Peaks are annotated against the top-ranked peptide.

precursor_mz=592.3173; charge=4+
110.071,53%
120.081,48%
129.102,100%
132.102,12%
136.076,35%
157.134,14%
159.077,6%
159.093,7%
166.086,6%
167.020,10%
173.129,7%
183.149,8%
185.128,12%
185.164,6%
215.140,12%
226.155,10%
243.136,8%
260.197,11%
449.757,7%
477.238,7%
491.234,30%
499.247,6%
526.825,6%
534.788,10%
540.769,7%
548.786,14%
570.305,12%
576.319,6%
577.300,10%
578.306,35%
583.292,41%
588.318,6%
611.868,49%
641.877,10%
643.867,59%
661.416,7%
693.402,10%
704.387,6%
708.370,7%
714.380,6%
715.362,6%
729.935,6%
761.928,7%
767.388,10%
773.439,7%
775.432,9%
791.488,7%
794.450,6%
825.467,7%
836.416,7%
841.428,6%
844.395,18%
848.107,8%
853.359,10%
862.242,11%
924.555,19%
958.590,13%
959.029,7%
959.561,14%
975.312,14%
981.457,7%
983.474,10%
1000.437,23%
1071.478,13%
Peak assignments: 643.867 (y11^2); 693.402 (y12^2); 761.928 (y13^2); 715.362 (b6); 844.395 (b7); 981.457 (b8); 491.234 (b8^2); 540.769 (b9^2); 588.318 (y5-NH3); 611.868 (y11-CH4SO^2); 729.935 (y13-CH4SO^2); 576.319 (parent-CH4SO^4); 110.071 (Imm-H)
Sequence: KNMQNVEHVPLSLDRAM[Oxidation]RLV
Confidence in the match: tentative, 60%
Alternative assignments: n/a
Measured neutral mass: 2365.240 Da

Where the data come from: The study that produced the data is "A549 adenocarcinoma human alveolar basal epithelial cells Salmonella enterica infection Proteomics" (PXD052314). Species listed for the study: Escherichia coli and Homo sapiens. Take into account that no protease digestion was applied to these peptides. Spectra were acquired by HCD fragmentation; the instrument was Orbitrap Exploris 480.